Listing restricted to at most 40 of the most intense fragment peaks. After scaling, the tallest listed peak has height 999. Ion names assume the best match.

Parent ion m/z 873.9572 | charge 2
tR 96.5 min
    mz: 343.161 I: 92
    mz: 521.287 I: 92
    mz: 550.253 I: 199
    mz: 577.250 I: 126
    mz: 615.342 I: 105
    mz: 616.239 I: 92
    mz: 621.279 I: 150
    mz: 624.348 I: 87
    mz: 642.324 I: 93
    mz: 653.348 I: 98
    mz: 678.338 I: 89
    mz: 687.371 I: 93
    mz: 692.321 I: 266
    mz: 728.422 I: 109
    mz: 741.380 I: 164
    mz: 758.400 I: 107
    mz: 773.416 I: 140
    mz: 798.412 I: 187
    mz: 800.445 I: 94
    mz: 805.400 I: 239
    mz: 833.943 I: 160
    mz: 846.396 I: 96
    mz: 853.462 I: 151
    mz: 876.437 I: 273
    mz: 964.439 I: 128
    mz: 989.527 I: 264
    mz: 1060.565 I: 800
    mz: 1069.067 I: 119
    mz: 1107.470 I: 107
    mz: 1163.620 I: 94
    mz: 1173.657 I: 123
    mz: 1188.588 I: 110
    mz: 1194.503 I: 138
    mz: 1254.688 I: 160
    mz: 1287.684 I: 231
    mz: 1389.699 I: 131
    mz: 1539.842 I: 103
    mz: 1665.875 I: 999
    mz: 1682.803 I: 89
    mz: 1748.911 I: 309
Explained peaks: {"y5": 550.253, "y6": 621.279, "y7": 692.321, "y8": 805.400, "y9": 876.437, "y10": 989.527, "y11": 1060.565, "y12": 1173.657, "y13": 1287.684, "b7": 687.371, "b8": 758.400, "b4-H2O": 343.161, "b8-NH3": 741.380, "b9-H2O": 853.462}
Candidates:
- STTAVNLALALAANDSSK (prob. 0.99)
PTMs: none
Precursor error: -9.2 ppm
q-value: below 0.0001
Measured neutral mass: 1745.900 Da

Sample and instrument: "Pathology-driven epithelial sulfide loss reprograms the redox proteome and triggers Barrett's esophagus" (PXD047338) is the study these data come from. The specimen is from Homo sapiens. The study examines protein persulfidation and total proteome changes in esophageal epithelium across healthy squamous, reflux-exposed (GERD) and metaplastic (Barrett's esophagus) tissue from patients. Experimental models altering hydrogen sulfide levels are also used. The sample: material: esophageal biopsy. Digestion of the proteins employed trypsin. Run on timsTOF Pro 2.